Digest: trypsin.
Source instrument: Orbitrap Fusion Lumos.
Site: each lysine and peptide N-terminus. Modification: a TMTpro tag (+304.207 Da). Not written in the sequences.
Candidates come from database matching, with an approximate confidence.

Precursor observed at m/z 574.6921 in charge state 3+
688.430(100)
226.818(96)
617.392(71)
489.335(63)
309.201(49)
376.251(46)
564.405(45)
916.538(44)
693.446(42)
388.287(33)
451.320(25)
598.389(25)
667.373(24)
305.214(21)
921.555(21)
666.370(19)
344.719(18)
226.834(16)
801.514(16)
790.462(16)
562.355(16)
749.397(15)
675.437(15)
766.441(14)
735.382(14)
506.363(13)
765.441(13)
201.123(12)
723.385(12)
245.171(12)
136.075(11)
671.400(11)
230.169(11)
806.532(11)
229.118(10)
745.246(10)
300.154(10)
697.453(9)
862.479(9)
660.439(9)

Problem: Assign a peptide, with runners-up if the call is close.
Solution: {"AIQAIDIEKL": "99%"}

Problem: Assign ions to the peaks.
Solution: 564.405 -> y2+ +KL, 693.446 -> y3+ +E, 806.532 -> y4+ +I, 921.555 -> y5+ +D, 376.251 -> b1+ +A, 489.335 -> b2+ +I, 617.392 -> b3+ +Q, 688.430 -> b4+ +A, 801.514 -> b5+ +I, 916.538 -> b6+ +D, 675.437 -> y3-H2O+, 671.400 -> b4-NH3+, 660.439 -> a4+, 201.123 -> internal-ID-CO, 229.118 -> internal-ID, 300.154 -> internal-AID, 562.355 -> internal-EK, 790.462 -> internal-DIEK, 305.214 -> intact tag

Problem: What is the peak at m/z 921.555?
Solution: The ion y5+ gives the peak at m/z 921.555; it corresponds to the last 5 residues (DIEKL), charge 1+.

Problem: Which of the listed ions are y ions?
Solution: y2, y3, y4 and y5.

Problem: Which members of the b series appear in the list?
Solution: b1, b2, b3, b4, b5 and b6.